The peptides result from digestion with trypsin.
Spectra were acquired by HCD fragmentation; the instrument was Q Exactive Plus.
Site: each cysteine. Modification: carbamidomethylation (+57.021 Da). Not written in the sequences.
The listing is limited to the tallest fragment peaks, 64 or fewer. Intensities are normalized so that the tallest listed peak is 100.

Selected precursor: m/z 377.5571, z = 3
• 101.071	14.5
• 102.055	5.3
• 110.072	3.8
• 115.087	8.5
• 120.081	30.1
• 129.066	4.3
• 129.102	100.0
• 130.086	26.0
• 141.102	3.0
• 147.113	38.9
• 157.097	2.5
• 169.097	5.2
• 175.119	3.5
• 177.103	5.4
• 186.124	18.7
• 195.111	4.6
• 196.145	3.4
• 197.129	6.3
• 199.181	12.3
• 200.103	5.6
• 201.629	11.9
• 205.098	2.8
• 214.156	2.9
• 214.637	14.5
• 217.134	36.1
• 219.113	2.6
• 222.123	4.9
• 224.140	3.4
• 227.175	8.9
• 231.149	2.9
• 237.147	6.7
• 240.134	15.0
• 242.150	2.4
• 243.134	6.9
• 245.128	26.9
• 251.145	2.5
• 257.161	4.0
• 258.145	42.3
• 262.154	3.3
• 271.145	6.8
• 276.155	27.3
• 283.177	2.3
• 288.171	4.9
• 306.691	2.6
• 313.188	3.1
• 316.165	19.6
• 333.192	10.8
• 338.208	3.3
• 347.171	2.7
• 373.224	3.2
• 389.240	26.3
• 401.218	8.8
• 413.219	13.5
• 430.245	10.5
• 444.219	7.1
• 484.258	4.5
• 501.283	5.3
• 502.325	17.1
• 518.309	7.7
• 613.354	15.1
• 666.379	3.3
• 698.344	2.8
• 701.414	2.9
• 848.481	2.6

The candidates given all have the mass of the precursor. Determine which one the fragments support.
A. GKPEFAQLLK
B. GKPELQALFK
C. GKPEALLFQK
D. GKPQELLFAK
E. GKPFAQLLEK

Option: E; peptide: GKPFAQLLEK. b and y ions with a match: 4 for A, 4 for B, 4 for C, 4 for D and 11 for E.

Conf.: very high, 99%
Fragment ions: 147.113 [y1]; 276.155 [y2]; 389.240 [y3]; 502.325 [y4]; 701.414 [y6]; 848.481 [y7]; 186.124 [b2]; 283.177 [b3]; 430.245 [b4]; 501.283 [b5]; 251.145 [b5^2+]; 129.102 [y1-H2O]; 130.086 [y1-NH3]; 258.145 [y2-H2O]; 613.354 [y5-NH3]; 306.691 [y5-H2O^2+]; 169.097 [b2-NH3]; 413.219 [b4-NH3]; 484.258 [b5-NH3]; 199.181 [int(LL-CO)]; 200.103 [int(AQ)]; 214.156 [int(QL-CO)]; 217.134 [int(PF-CO)]; 219.113 [int(FA)]; 227.175 [int(LL)]; 242.150 [int(QL)]; 243.134 [int(LE)]; 245.128 [int(PF)]; 313.188 [int(AQL)]; 316.165 [int(PFA)]; 347.171 [int(FAQ)]; 373.224 [int(KPF)]; 101.071 [immonium Q]; 102.055 [immonium E]; 120.081 [immonium F]